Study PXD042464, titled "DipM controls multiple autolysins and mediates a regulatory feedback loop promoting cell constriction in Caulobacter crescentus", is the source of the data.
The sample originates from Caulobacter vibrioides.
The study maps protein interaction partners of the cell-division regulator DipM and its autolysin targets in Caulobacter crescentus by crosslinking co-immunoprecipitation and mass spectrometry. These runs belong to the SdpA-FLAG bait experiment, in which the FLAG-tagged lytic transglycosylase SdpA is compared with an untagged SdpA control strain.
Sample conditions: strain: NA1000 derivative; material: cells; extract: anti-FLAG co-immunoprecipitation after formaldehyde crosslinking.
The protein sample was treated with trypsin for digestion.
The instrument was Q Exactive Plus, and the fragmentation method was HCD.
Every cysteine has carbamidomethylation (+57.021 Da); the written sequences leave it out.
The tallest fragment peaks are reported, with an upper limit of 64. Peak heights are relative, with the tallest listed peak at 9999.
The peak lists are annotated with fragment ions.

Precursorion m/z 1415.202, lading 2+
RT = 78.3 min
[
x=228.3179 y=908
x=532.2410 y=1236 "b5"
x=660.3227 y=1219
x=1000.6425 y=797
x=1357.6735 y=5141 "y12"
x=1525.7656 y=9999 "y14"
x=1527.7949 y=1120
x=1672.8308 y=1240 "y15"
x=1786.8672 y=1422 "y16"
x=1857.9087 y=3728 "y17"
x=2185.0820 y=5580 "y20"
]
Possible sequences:
  MDTLALPMVANFPAPPTEEASTAIWR	0.90
Modified residues: none | Formula: C127H197N31O38S2 | Calculated mass: 2828.3877 Da | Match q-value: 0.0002 | Protein: Soluble lytic murein transglycosylase SdpA (sdpA, A0A0H3C7P1) | Taxon: Caulobacter vibrioides | Measured neutral mass: 2828.389 Da | Specificity: one end was not made by the enzyme | Order not fixed by the main ion series: M1-A5, P7-V9, P13-A14, P15-R26